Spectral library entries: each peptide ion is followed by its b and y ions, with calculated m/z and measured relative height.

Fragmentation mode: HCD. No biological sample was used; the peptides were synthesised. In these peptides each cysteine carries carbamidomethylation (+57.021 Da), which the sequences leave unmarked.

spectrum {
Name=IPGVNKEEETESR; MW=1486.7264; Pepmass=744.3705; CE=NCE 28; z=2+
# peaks
175.119, 2% [y1]; 211.144, 3% [b2]; 262.151, 10% [y2]; 268.166, 3% [b3]
367.234, 4% [b4]; 481.277, 2% [b5]; 492.241, 3% [y4]; 561.257, 2% [y9++]
609.372, 2% [b6]; 610.791, 1% [y10++]; 621.284, 3% [y5]; 639.302, 14% [y11++]
687.828, 100% [y12++]; 738.414, 1% [b7]; 750.326, 4% [y6]; 867.457, 1% [b8]
879.369, 10% [y7]; 996.500, 2% [b9]; 1007.464, 6% [y8]; 1121.507, 12% [y9]
1220.575, 1% [y10]; 1226.590, 3% [b11]; 1277.597, 10% [y11]
}

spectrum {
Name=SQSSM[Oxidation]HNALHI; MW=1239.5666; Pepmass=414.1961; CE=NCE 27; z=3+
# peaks
132.102, 20% [y1]; 216.098, 32% [b2]; 269.161, 24% [y2]; 303.130, 2% [b3]
352.696, 7% [y6++]; 382.245, 4% [y3]; 426.213, 9% [y7++]; 453.282, 7% [y4]
469.729, 16% [y8++]; 513.245, 100% [y9++]; 567.325, 12% [y5]; 577.275, 3% [y10++]
704.384, 12% [y6]; 972.420, 2% [b9]
}

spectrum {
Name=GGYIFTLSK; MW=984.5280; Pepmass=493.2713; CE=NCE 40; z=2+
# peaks
115.050, 9% [b2]; 147.113, 49% [y1]; 234.145, 100% [y2]; 278.114, 42% [b3]
347.229, 47% [y3]; 391.198, 2% [b4]; 448.277, 47% [y4]; 595.345, 74% [y5]
708.429, 29% [y6]; 871.492, 5% [y7]
}

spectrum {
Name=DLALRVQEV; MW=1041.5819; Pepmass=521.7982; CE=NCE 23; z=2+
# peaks
118.086, 12% [y1]; 229.118, 83% [b2]; 247.129, 11% [y2]; 300.155, 28% [b3]
375.187, 4% [y3]; 398.737, 5% [b7++]; 407.743, 8% [y7++]; 413.239, 3% [b4]
463.259, 17% [b8++]; 464.285, 2% [y8++]; 474.256, 3% [y4]; 569.341, 13% [b5]
630.357, 21% [y5]; 668.409, 12% [b6]; 743.441, 40% [y6]; 796.468, 50% [b7]
814.478, 100% [y7]; 925.510, 26% [b8]
}

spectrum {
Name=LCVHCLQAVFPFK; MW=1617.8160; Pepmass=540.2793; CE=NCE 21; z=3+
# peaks
147.113, 9% [y1]; 274.122, 29% [b2]; 294.181, 3% [y2]; 319.189, 3% [y5++]
335.644, 9% [b5++]; 354.708, 3% [y6++]; 391.234, 28% [y3]; 392.186, 17% [b6++]
418.737, 3% [y7++]; 456.215, 73% [b7++]; 475.279, 2% [y8++]; 491.733, 46% [b8++]
510.249, 4% [b4]; 538.302, 79% [y4]; 541.268, 42% [b9++]; 555.294, 8% [y9++]
614.802, 3% [b10++]; 623.824, 14% [y10++]; 637.371, 50% [y5]; 670.280, 10% [b5]
673.358, 82% [y11++]; 708.408, 100% [y6]; 753.373, 67% [y12++]; 783.364, 15% [b6]
836.466, 23% [y7]; 911.423, 10% [b7]; 949.551, 3% [y8]; 982.460, 16% [b8]
1081.528, 3% [b9]; 1109.581, 3% [y9]
}

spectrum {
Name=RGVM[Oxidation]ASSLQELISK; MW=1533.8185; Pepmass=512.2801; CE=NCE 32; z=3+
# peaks
147.113, 31% [y1]; 230.620, 87% [b4++]; 234.145, 79% [y2]; 266.139, 18% [b5++]
309.655, 16% [b6++]; 313.198, 59% [b3]; 347.229, 37% [y3]; 353.171, 10% [b7++]
359.211, 5% [y6++]; 409.713, 5% [b8++]; 415.753, 5% [y7++]; 460.234, 81% [b4]
460.313, 34% [y4]; 473.742, 4% [b9++]; 531.271, 82% [b5]; 538.264, 10% [b10++]
589.356, 72% [y5]; 618.303, 30% [b6]; 705.335, 92% [b7]; 717.414, 100% [y6]
818.419, 28% [b8]; 830.498, 30% [y7]; 917.530, 46% [y8]; 946.477, 7% [b9]
1004.562, 10% [y9]; 1075.520, 11% [b10]; 1188.604, 4% [b11]
}